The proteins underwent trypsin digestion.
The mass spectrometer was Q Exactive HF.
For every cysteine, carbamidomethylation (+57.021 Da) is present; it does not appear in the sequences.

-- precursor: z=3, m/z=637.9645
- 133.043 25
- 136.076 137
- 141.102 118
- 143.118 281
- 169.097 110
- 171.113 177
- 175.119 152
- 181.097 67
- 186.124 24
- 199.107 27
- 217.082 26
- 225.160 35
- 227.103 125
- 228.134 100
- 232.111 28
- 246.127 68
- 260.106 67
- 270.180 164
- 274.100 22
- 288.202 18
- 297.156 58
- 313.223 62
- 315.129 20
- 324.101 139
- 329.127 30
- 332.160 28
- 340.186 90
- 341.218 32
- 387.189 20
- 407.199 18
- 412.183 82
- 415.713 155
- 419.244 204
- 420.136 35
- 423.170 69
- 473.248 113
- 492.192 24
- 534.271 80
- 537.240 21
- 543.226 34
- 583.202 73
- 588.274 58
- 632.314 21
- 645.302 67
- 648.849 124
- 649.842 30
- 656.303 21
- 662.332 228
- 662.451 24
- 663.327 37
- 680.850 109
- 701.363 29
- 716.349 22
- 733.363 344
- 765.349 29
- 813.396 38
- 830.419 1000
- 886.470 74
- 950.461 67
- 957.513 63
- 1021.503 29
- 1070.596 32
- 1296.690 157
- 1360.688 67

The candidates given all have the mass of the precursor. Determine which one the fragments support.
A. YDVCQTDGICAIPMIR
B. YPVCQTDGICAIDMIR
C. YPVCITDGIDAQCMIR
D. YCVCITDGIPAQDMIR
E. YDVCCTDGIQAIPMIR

D - YCVCITDGIPAQDMIR. b and y ions matched: 3 for A, 4 for B, 3 for C, 11 for D and 3 for E.

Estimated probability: 99%
Fragment matches: 175.119 y1; 288.202 y2; 419.244 y3; 534.271 y4; 662.332 y5; 733.363 y6; 830.419 y7; 415.713 y7^2; 324.101 b2; 423.170 b3; 583.202 b4; 645.302 y5-17; 813.396 y7-17; 407.199 y7-17^2; 141.102 PA-28 internal; 143.118 GI-28 internal; 169.097 PA internal; 171.113 GI internal; 217.082 TD internal; 232.111 CV-28 internal; 260.106 CV internal; 297.156 PAQ internal; 315.129 AQD internal; 387.189 ITDG internal; 412.183 PAQD internal; 420.136 CVC internal; 543.226 PAQDM internal; 656.303 PAQDMI internal; 133.043 immonium C(cam); 136.076 immonium Y